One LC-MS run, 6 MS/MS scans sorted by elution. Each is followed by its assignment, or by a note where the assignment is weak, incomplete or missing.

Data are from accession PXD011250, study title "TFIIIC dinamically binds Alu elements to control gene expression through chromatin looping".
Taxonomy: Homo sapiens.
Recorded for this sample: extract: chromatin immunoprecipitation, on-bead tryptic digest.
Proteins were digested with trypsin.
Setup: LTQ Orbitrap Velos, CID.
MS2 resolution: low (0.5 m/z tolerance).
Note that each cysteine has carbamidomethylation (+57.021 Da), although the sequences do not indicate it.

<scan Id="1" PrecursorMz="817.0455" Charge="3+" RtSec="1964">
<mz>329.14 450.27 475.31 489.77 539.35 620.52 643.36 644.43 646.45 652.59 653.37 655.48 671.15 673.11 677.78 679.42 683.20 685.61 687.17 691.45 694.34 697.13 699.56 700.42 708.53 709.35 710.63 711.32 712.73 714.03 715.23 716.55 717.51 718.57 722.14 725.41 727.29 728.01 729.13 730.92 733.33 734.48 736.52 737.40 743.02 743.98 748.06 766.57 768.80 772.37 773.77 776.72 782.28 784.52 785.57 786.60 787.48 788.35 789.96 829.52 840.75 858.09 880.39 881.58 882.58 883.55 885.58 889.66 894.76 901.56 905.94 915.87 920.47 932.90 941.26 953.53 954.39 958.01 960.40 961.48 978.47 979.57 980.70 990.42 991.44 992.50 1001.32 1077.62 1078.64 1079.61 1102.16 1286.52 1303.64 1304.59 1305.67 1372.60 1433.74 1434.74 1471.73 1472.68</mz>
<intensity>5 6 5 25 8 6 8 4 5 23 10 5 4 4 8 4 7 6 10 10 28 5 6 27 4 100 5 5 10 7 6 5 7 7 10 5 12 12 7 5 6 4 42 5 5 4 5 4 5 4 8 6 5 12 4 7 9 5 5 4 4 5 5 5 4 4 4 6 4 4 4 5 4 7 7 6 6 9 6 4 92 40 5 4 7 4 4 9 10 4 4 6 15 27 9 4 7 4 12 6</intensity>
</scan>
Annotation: 450.27 is y4 | 620.52 is y6 +GI | 881.58 is y9 +SSS | 978.47 is y10 +P | 489.77 is y10(2+) | 1077.62 is y11 +V | 829.52 is b8 | 1372.60 is b13 | 687.17 is b13(2+) | 1471.73 is b14 +V | 736.52 is b14(2+) | 677.78 is b13-H2O(2+) | 727.29 is b14-H2O(2+) | 979.57 is y10 M+1 | 1472.68 is b14 M+1
ID: GKLSAEENPDDSEVPSSSGIN(deam)STK (85%); anything else (15%)

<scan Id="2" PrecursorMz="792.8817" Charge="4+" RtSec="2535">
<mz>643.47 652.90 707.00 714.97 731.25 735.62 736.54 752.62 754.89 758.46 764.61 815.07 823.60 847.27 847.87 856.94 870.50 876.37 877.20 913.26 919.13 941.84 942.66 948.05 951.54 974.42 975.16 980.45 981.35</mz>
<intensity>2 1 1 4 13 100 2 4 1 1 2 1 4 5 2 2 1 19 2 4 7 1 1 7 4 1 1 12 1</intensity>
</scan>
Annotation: 752.62 is y21(3+) | 823.60 is y23(3+) +NV | 847.27 is y24(3+) +A | 876.37 is y25(3+) +S | 948.05 is y27(3+) +SQ | 980.45 is y28(3+) +P
ID: DDPSQSANVLGEAQKLNDSQAPKADAQQN(deam)K (25%); DDPSQSANVLGEAQKLN(deam)DSQAPKADAQQNK (20%); DDPSQSAN(deam)VLGEAQKLNDSQAPKADAQQNK (10%); DDPSQSANVLGEAQKLNDSQ(deam)APKADAQQNK (10%); anything else (35%)
Localization is not certain.

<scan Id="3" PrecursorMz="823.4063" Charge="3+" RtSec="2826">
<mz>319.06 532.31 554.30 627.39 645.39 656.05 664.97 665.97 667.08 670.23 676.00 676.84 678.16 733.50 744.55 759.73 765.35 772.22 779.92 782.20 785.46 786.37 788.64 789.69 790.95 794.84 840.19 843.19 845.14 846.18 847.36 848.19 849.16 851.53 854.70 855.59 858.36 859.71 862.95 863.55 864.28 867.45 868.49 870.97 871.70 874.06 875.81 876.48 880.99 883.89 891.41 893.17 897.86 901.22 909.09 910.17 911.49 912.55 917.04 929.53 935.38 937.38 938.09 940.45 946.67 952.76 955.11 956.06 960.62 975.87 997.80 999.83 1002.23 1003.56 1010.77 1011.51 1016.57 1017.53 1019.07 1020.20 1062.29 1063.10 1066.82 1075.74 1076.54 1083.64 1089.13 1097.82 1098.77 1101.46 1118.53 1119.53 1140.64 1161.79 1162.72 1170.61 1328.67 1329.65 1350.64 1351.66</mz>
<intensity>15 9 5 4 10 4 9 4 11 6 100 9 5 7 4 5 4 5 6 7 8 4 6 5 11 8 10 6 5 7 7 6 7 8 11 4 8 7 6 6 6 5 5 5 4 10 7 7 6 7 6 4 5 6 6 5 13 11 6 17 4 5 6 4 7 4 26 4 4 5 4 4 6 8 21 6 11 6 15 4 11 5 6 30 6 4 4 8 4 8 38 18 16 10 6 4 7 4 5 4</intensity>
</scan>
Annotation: none made
ID: no confident match

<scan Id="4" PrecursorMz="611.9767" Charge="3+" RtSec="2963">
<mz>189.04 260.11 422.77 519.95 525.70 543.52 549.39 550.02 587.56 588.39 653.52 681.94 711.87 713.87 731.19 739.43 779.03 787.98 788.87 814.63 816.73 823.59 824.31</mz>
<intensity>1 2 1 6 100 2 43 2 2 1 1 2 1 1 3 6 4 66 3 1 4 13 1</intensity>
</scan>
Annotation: 681.94 is y12(2+) | 787.98 is y14(2+) +PN(deam) | 525.70 is y14(3+) | 823.59 is y15(2+) +A | 549.39 is y15(3+) | 260.11 is b3 +GMA | 779.03 is y14-H2O(2+)
ID: GMAPN(deam)GLPNHIMAPVWK (65%); GMAPNGLPN(deam)HIMAPVWK (15%); anything else (20%)
Localization is not certain.

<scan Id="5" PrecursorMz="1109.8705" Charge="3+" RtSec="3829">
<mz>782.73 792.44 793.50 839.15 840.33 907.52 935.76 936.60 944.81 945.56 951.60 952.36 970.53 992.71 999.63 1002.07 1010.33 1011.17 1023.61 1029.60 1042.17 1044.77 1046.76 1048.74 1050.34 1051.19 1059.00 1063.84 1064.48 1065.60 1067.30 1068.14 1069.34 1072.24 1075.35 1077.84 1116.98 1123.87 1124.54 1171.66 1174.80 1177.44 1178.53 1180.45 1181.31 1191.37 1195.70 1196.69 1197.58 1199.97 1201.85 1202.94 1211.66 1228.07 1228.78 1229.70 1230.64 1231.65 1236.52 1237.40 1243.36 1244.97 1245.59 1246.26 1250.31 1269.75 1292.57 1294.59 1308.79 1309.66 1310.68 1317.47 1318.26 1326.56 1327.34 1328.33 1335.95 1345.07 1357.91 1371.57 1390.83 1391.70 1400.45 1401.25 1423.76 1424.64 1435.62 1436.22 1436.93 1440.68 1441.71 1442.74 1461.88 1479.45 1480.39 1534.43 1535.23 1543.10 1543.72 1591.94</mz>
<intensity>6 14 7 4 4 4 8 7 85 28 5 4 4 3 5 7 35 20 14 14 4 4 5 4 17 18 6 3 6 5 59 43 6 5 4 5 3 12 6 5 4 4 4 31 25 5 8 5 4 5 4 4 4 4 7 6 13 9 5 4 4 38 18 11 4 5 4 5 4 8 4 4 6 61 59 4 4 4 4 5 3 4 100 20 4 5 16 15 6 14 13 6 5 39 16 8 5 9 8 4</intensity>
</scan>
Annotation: 792.44 is y7 | 907.52 is y8 +N(deam) | 944.81 is y16(2+) | 1010.33 is y17(2+) +M | 1067.30 is y18(2+) +N | 1180.45 is y20(2+) +IL | 1244.97 is y21(2+) +E | 1326.56 is y22(2+) +Y | 1435.62 is y24(2+) +AF | 1543.10 is y26(2+) +QS | 1195.70 is b10 | 1309.66 is b11 +N | 1440.68 is b12 +M | 1123.87 is y19(2+) or b19-H2O(2+) | 793.50 is y7 M+1 | 1196.69 is b10 M+1 | 1310.68 is b11 M+1 | 1441.71 is b12 M+1
ID: DQQSAFYEILNMPNLNEEQRN(deam)GFIQSLK (85%); anything else (15%)

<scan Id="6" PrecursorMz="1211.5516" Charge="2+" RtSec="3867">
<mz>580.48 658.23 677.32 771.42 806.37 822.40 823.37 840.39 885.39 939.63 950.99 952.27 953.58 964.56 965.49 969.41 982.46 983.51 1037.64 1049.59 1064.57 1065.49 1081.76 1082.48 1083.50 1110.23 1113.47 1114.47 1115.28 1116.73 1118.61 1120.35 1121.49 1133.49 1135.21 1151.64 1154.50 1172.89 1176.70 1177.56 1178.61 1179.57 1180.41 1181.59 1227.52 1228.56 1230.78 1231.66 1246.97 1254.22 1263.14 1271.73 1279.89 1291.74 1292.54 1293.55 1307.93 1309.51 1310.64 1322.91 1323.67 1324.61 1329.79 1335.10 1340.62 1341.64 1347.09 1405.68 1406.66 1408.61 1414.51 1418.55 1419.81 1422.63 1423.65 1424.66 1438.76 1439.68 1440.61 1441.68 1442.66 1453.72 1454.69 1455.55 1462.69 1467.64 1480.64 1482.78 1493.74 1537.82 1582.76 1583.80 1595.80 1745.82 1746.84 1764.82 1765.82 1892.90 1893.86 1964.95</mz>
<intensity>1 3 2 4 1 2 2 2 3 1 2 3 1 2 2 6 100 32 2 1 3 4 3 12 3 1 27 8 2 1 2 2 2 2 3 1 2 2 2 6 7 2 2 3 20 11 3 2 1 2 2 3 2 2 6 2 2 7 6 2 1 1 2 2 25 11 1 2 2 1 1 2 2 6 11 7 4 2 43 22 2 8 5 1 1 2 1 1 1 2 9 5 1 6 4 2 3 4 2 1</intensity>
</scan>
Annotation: 658.23 is y5 | 771.42 is y6 +L | 885.39 is y7 +N | 982.46 is y8 +P | 1113.47 is y9 +M | 1227.52 is y10 +N | 1340.62 is y11 +L | 1453.72 is y12 +I | 1582.76 is y13 +E | 1745.82 is y14 +Y | 1892.90 is y15 +F | 677.32 is b6 | 969.41 is b8 +YE | 1082.48 is b9 +I | 1309.51 is b11 +LN | 1440.61 is b12 +M | 952.27 is b8-NH3 | 1064.57 is b9-H2O | 1065.49 is b9-NH3 | 1177.56 is b10-H2O | 1178.61 is b10-NH3 | 1291.74 is b11-H2O | 1292.54 is b11-NH3 | 1422.63 is b12-H2O | 1423.65 is b12-NH3 | 983.51 is y8 M+1 | 1083.50 is b9 M+1 | 1114.47 is y9 M+1 | 1179.57 is b10-NH3 M+1 | 1228.56 is y10 M+1 | 1293.55 is b11-NH3 M+1 | 1310.64 is b11 M+1 | 1341.64 is y11 M+1 | 1424.66 is b12-NH3 M+1 | 1441.68 is b12 M+1 | 1454.69 is y12 M+1 | 1583.80 is y13 M+1 | 1893.86 is y15 M+1
ID: DQQSAFYEILNMPNLNEEQ(-nh3)R (40%); DQQSAFYEILNMPNLN(-nh3)EEQR (35%); anything else (25%)
Localization is not certain.